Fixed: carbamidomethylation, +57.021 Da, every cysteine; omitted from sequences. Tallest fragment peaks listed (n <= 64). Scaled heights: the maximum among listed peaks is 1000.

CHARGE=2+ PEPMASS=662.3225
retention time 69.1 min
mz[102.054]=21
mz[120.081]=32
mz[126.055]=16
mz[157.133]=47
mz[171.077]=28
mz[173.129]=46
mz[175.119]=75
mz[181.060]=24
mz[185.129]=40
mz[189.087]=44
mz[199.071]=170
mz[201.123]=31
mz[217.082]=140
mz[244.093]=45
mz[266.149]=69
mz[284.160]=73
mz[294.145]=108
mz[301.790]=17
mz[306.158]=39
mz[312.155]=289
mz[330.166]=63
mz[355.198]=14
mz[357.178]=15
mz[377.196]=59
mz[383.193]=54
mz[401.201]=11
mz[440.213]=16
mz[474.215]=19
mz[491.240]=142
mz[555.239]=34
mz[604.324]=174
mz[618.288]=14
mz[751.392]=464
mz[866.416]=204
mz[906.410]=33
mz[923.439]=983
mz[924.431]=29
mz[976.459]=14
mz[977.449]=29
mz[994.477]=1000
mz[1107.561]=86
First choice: ESIAGDFLNAMR (prob. 99%)
Elemental formula: C56H90N16O19S
Monoisotopic mass: 1322.6289 Da
Cleavages seen: 10 of 11
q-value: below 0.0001
From protein: Uncharacterized protein (SMACR_06049, A0A8S8ZIT9)
Residues: 578-589
Protein's organism: Sordaria macrospora
Neutral mass: 1322.630 Da
Fragment matches:
- y9, 994.477
- y8, 923.439
- y6, 751.392
- b3-H2O, 312.155
- y7, 866.416
- y5, 604.324
- b2-H2O, 199.071
- y4, 491.240
- b2, 217.082
- y10, 1107.561
- y1, 175.119
- b3, 330.166
- y3, 377.196
- b4-H2O, 383.193
- int IA-CO, 157.133
- int SI-CO, 173.129
- int AGD, 244.093
- a2, 189.087
- int IA, 185.129
- y2, 306.158
- b6-H2O, 555.239
- y8-NH3, 906.410
- immonium F, 120.081
- int SI, 201.123
- y9-NH3, 977.449
- a1, 102.054
- y4-NH3, 474.215
- b5-H2O, 440.213
- int IAGD, 357.178
- y9-H2O, 976.459
- b4, 401.201

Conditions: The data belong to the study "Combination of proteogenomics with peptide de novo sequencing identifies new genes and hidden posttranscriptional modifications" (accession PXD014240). Organism of origin: Sordaria macrospora. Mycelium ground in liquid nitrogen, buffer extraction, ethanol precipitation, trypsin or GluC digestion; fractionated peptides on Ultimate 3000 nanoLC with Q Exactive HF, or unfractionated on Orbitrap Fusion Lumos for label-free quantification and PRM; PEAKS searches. Sample conditions: strain: R19027 (wild type); genotype: wild type; genome: PRJNA391581; material: mycelium; time: 7 days; medium: BMM liquid medium; method: trypsin digestion, pH 8. The sample was digested using trypsin.